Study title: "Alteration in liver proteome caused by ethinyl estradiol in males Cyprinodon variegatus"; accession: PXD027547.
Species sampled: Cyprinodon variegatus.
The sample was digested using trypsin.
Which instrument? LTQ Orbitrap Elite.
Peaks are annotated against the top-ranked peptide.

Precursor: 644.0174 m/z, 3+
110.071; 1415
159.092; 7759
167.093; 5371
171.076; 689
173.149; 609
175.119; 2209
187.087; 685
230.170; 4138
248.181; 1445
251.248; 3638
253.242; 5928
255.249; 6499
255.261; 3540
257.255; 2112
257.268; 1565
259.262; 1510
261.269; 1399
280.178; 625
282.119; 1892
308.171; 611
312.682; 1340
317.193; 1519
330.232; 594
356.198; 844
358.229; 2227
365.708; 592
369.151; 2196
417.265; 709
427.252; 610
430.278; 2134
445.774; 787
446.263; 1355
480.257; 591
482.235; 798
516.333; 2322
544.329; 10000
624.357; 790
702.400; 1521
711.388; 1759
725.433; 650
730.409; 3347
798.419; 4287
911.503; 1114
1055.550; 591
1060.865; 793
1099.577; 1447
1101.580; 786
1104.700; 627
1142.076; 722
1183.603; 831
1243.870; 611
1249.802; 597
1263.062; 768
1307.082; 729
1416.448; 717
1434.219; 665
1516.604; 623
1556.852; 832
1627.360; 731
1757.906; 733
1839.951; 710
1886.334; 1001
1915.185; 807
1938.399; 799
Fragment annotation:
175.119  y_1
317.193  y_3
430.278  y_4
624.357  y_5
312.682  y_5++
711.388  y_6
356.198  y_6++
798.419  y_7
911.503  y_8
1099.577  y_10
358.229  b_1
544.329  b_3
730.409  b_4
1183.603  y_11-NH3
427.252  b_2-H2O
330.232  a_1
417.265  a_2
516.333  a_3
280.178  int H[Carbamidomethyl]L-CO
282.119  int SH[Carbamidomethyl]
308.171  int H[Carbamidomethyl]L
369.151  int SSH[Carbamidomethyl]
482.235  int ISSH[Carbamidomethyl]
110.071  imm(H)
159.092  imm(W)
230.170  whole tag
Best match: [TMT6plex]-QSVWTSTISSH[Carbamidomethyl]LAAR
Estimated confidence: 90%
Alternatives: none found
PTMs: a TMT 6/10/11-plex tag on the N-terminus and carbamidomethylation on H11
Elemental formula: C81[13C]4H137N24[15N]O26
Share of listed intensity explained: 51%
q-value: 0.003